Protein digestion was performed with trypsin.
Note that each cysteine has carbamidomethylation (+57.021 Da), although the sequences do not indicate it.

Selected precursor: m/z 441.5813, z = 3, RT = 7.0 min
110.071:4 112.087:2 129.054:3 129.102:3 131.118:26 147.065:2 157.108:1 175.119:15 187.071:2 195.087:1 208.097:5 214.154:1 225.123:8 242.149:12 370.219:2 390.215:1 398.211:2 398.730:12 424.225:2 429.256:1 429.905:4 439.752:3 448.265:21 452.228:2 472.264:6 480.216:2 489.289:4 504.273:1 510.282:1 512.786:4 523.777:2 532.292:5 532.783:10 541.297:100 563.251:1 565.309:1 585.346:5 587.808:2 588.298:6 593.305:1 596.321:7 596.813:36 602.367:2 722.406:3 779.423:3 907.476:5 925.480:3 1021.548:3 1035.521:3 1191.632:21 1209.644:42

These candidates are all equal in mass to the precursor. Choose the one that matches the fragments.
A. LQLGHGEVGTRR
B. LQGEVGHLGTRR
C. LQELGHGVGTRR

B, namely LQGEVGHLGTRR. The b and y ions that match come to 5 for A, 10 for B and 5 for C.

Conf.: confident, 99%
Peak annotations:
ion	m/z
y10²⁺	541.30
y11	1209.64
y11-NH3²⁺	596.81
y11-H2O	1191.63
y8²⁺	448.27
y1	175.12
y7²⁺	398.73
b2	242.15
y10-NH3²⁺	532.78
b2-NH3	225.12
y11-H2O²⁺	596.32
y4-NH3	472.26
y5-NH3	585.35
y10-H2O²⁺	532.29
y9²⁺	512.79
y4	489.29
imm. H	110.07
y7-NH3	779.42
y8-NH3²⁺	439.75
y6-NH3	722.41
internal GE	187.07
y5	602.37
y6²⁺	370.22
imm. R-NH3	112.09
y7-NH3²⁺	390.22
internal GH	195.09
a2	214.15
y1-H2O	157.11
y9-NH3²⁺	504.27